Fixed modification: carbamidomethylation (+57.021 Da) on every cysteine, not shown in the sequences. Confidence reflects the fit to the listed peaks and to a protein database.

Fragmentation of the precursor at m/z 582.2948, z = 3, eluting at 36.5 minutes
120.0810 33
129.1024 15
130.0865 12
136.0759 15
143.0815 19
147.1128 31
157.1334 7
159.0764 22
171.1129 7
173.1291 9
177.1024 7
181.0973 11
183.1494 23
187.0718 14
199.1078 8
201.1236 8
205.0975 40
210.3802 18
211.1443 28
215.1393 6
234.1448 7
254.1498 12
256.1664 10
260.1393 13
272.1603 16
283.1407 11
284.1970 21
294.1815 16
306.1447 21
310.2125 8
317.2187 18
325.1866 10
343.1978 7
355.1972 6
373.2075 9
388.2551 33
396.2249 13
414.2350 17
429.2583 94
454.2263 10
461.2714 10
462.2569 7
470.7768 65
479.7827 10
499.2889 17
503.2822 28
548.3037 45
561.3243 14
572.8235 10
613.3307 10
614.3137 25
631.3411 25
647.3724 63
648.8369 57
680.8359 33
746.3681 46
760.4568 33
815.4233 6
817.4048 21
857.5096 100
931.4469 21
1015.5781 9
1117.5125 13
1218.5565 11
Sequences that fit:
  AAISALTGENADQN(deam)AGIK | high
PTMs: deamidation on N14
Theoretical neutral mass: 1743.8639 Da
Precursor mass error: -0.8 ppm
Backbone bonds with an ion: 14 of 17
Species: Cupriavidus necator
Observed mass: 1743.863 Da
What each peak is:
746.3681,y7+
388.2551,y4+
147.1128,y1+
503.2822,y5+
614.3137,y6-NH3+
631.3411,y6+
817.4048,y8+
931.4469,y9+
143.0815,b2+
317.2187,y3+
414.2350,b5+
272.1603,int AIS
129.1024,y1-H2O+
396.2249,b5-H2O+
1117.5125,y11+
254.1498,int AIS-H2O
130.0865,y1-NH3+
1218.5565,y12+
256.1664,b3+
325.1866,b4-H2O+
373.2075,int SALT
343.1978,b4+

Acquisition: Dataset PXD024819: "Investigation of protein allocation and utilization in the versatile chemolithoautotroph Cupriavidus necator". Sample species: Cupriavidus necator H16. Sample details: strain: H16 (DSM 428); genome: GCA_000009285.2; material: whole cells; setting: chemostat steady state; medium: minimal medium, ammonium limitation (fructose carbon source); dilution rate: 0.25 per hour. The proteins underwent trypsin digestion. Acquisition: HCD on Q Exactive HF.